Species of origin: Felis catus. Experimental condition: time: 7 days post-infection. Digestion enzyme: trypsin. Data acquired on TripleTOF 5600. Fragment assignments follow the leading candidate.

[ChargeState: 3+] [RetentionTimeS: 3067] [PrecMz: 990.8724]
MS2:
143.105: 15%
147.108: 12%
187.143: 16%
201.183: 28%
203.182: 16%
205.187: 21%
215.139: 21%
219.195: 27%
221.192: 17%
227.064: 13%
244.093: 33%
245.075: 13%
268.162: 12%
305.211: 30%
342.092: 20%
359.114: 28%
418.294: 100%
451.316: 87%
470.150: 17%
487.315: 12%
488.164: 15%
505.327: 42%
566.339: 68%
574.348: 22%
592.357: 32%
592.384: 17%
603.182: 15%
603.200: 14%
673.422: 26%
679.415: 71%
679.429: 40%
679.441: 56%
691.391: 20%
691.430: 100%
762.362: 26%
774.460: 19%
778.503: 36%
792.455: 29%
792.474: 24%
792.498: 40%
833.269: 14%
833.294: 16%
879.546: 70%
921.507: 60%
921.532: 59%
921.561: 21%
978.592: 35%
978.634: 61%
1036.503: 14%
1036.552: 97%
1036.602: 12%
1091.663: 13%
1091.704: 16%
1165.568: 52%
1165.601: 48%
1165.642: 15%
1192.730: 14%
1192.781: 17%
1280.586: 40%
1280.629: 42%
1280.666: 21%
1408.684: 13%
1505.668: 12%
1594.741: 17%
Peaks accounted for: 187.14 [int. LT-CO] | 215.14 [int. LT] | 244.09 [int. DQ] | 245.08 [int. ED] | 305.21 [tag ion] | 418.29 [b1] | 451.32 [y1] | 487.32 [b2-H2O] | 488.16 [int. DEDQ] | 505.33 [b2] | 566.34 [y2] | 574.35 [b3-H2O] | 592.36 [b3] | 673.42 [b4-H2O] | 679.43 [y3] | 691.43 [b4] | 774.46 [b5-H2O] | 778.50 [y4] | 792.47 [b5] | 879.55 [y5] | 921.51 [b6] | 1036.55 [b7] | 1091.70 [y7] | 1165.60 [b8] | 1192.73 [y8] | 1280.63 [b9] | 1408.68 [b10] | 1505.67 [b11-H2O] | 1594.74 [b12]
Suggested sequence: (+304.21)-LSSVTEDEDQDAALTIVTVLDK(+304.21)
ID confidence: almost certain
Molecular formula: C114[13C]14H216N30[15N]2O47
Mass error: +1.6 ppm
Intensity explained: 55%
From protein: Muscle-restricted coiled-coil protein (CAVIN4, A0ABI7WMT6)
Location: 18-39
Organism: Felis catus
Residues the ladder does not order: D11-A12, A13-L14, I16-V17